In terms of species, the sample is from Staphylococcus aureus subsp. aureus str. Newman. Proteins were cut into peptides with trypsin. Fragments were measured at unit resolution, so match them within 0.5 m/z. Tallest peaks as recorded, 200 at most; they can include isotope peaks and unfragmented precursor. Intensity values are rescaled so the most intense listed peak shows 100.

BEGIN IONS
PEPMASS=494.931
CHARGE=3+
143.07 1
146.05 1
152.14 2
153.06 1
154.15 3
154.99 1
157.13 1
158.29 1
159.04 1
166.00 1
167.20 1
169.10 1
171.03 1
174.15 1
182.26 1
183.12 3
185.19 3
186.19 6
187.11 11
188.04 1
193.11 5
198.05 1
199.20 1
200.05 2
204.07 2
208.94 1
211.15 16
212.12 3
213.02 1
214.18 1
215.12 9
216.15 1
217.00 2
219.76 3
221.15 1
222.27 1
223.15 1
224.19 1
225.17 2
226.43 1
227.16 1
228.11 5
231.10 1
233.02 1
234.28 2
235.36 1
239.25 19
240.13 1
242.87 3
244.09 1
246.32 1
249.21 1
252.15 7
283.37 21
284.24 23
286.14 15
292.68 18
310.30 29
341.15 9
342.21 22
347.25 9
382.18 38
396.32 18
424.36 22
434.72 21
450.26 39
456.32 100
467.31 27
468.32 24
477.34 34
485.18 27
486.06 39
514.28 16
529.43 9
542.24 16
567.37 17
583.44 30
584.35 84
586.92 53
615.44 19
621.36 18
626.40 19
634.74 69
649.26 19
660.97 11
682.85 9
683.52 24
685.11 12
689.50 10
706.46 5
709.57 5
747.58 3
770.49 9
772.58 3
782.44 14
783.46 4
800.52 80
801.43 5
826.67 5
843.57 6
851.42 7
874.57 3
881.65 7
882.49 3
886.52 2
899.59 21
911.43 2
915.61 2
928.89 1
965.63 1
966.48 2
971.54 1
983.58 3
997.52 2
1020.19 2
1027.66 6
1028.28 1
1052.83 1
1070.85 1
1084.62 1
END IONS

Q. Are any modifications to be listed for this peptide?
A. Yes, record a heavy SILAC label on R14.

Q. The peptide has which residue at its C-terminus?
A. Arginine (R)

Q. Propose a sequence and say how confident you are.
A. TLDGVEGQVQGITR[Label:13C(6)15N(4)] (prob. 0.99)

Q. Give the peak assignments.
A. [(185.19, "y1"), (215.12, "b2"), (286.14, "y2"), (292.68, "y5^2"), (434.72, "y8^2"), (450.26, "b9^2"), (456.32, "y4"), (514.28, "b10^2"), (567.37, "y5-17"), (584.35, "y5"), (615.44, "b6"), (634.74, "y12^2"), (683.52, "y6"), (782.44, "b8-18"), (800.52, "b8"), (801.43, "b8+i"), (899.59, "b9"), (1027.66, "b10")]

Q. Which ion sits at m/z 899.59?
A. The m/z 899.59 peak is b9, meaning the first 9 residues (TLDGVEGQV), charge 1+.